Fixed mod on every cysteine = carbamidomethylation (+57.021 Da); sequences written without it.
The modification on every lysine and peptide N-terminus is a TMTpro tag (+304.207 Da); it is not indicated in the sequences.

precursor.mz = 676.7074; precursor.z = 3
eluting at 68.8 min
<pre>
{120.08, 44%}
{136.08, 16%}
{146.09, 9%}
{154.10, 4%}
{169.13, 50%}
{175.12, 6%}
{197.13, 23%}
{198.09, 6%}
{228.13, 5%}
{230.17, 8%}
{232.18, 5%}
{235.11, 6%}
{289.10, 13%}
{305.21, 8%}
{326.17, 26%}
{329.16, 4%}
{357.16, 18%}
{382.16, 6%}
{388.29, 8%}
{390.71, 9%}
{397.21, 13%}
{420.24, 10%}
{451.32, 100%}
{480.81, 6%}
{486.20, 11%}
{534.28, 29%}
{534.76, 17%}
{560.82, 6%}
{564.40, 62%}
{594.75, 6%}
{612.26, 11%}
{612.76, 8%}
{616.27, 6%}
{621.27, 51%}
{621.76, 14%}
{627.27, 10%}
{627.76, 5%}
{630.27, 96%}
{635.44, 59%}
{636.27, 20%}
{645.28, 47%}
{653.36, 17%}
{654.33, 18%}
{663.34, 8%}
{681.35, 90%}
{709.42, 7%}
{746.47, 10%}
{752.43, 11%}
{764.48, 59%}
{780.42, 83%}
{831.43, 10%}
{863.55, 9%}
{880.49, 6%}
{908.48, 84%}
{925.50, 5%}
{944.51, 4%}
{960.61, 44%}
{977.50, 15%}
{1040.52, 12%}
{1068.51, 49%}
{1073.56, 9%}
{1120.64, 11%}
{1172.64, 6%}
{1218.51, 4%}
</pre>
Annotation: y1+ +K = 451.32, y2+ +L = 564.40, y3+ +A = 635.44, y4+ +E = 764.48, y5+ +V = 863.55, y6+ +P = 960.61, y6++ = 480.81, y7+ +C = 1120.64, y7++ = 560.82, b1+ +D = 420.24, b2+ +N = 534.28, b3+ +F = 681.35, b4+ +V = 780.42, b5+ +Q = 908.48, b6+ +C = 1068.51, y4-H2O+ = 746.47, b3-H2O+ = 663.34, a3+ = 653.36, a4+ = 752.43, a5+ = 880.49, a6+ = 1040.52, int. PV-CO = 169.13, int. PV = 197.13, int. VQ = 228.13, int. QC = 289.10, int. PVE = 326.17, int. CPV = 357.16, int. PVEA = 397.21, int. CPVE = 486.20, immonium F = 120.08, cleaved tag = 305.21
Interpretation: DNFVQCPVEALK [0.99]
Modifications: only the fixed ones
Cleavages seen: 11 of 11
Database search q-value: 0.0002
Protein match: Nocturnin (Noct, O35710)
Species: Mus musculus
Precursor neutral mass: 2027.100 Da
Residues the ladder does not order: none

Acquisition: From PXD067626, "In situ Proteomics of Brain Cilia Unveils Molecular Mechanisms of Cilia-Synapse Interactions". The sample was sourced from Mus musculus. Digestion protease: trypsin. Spectra were acquired by HCD fragmentation.